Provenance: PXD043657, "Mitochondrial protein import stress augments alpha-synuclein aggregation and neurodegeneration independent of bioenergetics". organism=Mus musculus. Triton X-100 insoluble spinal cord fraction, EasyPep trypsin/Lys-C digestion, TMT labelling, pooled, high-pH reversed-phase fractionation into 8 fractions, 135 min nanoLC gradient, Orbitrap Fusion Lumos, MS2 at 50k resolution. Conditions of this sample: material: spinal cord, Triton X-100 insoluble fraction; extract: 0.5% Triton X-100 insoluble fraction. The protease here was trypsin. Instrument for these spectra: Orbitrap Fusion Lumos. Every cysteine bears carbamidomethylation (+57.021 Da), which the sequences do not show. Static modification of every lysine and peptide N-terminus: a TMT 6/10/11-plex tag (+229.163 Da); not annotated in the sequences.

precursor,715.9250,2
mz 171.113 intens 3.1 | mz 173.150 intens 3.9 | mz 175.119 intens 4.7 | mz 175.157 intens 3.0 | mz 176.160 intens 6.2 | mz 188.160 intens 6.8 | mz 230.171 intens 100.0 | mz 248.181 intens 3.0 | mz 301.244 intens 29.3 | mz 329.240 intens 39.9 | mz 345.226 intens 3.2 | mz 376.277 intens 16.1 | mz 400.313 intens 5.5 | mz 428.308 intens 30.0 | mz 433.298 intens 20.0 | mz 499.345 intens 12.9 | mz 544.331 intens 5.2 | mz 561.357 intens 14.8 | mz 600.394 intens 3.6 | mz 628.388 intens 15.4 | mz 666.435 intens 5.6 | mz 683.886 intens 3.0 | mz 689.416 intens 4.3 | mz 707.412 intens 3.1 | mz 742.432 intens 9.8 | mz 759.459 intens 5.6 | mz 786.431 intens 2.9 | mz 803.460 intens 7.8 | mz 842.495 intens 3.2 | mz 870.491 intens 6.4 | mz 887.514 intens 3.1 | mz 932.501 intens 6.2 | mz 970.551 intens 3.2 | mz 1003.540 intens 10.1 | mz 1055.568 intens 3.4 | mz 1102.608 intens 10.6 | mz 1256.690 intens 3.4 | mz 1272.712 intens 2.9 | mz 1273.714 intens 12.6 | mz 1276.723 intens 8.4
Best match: VVAENQQGK
Match probability: 99%
Modifications: only the fixed ones; Formula: C56[13C]8H109N15[15N]2O19; Bonds covered: 8 of 8; Species: Mus musculus; Precursor neutral mass: 1429.835 Da; Cleavage: one end was not made by the enzyme; Order taken from the database: none
Annotation: 171.11: VA internal | 230.17: cleaved tag | 301.24: a1 | 329.24: b1 | 376.28: y1 | 400.31: a2 | 428.31: b2 | 433.30: y2 | 499.35: b3 | 544.33: y3-NH3 | 561.36: y3 | 600.39: a4 | 628.39: b4 | 689.42: y4 | 707.41: parent-NH3²⁺ | 742.43: b5 | 786.43: y5-NH3 | 803.46: y5 | 842.50: a6 | 870.49: b6 | 932.50: y6 | 1003.54: y7 | 1055.57: b8 | 1102.61: y8